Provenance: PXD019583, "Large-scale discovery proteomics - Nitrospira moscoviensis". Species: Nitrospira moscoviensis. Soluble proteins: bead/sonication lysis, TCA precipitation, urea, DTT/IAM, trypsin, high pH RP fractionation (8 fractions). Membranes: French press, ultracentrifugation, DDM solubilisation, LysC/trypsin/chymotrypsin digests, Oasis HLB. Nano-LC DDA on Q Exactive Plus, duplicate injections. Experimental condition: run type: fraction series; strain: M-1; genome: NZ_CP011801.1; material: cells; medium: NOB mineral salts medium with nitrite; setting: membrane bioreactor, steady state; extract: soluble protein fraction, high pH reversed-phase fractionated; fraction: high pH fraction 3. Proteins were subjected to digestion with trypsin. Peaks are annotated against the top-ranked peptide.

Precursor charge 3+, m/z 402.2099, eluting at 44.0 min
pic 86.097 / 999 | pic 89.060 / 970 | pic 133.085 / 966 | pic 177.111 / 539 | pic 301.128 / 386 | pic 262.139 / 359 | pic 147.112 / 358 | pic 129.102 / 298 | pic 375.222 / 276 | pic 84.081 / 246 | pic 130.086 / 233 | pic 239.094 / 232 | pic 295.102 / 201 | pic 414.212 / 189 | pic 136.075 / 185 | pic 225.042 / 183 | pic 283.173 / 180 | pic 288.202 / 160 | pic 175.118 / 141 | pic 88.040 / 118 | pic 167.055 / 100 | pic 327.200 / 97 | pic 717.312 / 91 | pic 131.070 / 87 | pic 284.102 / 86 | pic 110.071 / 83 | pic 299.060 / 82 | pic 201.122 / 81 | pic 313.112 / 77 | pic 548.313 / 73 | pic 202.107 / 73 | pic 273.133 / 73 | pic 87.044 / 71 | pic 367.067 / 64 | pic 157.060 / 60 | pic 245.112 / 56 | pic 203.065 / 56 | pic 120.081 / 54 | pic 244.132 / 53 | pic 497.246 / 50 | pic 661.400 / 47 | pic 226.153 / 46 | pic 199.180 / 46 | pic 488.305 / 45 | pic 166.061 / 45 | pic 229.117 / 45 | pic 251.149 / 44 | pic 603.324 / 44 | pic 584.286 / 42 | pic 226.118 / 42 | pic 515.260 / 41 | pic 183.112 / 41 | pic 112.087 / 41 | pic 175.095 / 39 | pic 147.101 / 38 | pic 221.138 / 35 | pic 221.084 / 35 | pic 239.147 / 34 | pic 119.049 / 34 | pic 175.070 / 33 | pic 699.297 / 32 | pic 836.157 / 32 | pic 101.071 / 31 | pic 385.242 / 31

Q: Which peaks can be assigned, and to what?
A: imm(L/I) = 86.10; b2 = 301.13; y2 = 262.14; y1 = 147.11; y1-H2O = 129.10; y3 = 375.22; imm(K-NH3) = 84.08; y1-NH3 = 130.09; b3 = 414.21; imm(Y) = 136.08; imm(D) = 88.04; b6 = 717.31; imm(H) = 110.07; a2 = 273.13; y2-NH3 = 245.11; b4-H2O = 497.25; y4 = 488.31; b5-H2O = 584.29; b4 = 515.26

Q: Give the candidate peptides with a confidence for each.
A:
  YHLTSDLLDK, almost certain, 99%

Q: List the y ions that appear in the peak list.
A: y1, y2, y3 and y4.

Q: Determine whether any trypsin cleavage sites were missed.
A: No missed sites.